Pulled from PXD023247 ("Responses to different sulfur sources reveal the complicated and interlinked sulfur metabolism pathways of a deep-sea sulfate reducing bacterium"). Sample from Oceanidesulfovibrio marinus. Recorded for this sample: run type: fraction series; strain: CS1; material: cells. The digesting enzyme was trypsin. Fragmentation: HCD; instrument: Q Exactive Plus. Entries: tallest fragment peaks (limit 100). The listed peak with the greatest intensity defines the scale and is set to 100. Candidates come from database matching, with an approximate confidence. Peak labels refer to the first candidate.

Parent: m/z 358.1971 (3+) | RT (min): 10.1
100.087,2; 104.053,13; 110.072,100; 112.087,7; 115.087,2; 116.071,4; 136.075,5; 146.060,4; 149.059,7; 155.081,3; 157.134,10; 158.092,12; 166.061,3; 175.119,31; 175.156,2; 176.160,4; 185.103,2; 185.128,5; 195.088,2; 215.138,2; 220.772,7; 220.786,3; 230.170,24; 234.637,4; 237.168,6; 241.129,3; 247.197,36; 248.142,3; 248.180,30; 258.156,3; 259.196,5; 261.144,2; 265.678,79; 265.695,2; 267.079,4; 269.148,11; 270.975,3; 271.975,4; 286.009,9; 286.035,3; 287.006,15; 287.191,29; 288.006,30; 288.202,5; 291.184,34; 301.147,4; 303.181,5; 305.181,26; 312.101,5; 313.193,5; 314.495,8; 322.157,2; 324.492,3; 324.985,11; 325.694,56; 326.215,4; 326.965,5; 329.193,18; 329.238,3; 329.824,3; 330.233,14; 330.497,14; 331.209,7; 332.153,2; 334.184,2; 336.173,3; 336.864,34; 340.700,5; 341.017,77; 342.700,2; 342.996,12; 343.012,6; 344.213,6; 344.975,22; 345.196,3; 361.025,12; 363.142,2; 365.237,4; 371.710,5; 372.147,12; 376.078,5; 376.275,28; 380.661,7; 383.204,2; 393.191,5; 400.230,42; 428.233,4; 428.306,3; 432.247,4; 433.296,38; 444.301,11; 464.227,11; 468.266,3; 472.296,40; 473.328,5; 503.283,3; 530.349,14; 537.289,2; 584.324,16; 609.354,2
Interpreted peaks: 104.05: Imm-M; 110.07: Imm-H; 112.09: Imm-R-NH3; 158.09: y1-NH3; 175.12: y1; 230.17: intact tag; 258.16: y2-CH4SO; 269.15: y5-CH4SO²⁺; 301.15: y5²⁺; 305.18: b3²⁺; 322.16: y2; 329.19: y3-CH4SO; 336.86: parent-CH4SO³⁺; 340.70: b4²⁺; 393.19: y3; 400.23: y4-CH4SO; 444.30: a2; 464.23: y4; 472.30: b2; 537.29: y5-CH4SO; 609.35: b3
Sequences that fit: {"(tmt)-EIHAAM(ox)R": "95%"}
Modified residues: a TMT 6/10/11-plex tag on the N-terminus and oxidation on M6; Formula: C42[13C]4H78N13[15N]O13S; Mass error: -0.3 ppm; Intensity explained: 33%; Bonds covered: 5 of 6; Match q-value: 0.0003; Measured neutral mass: 1071.569 Da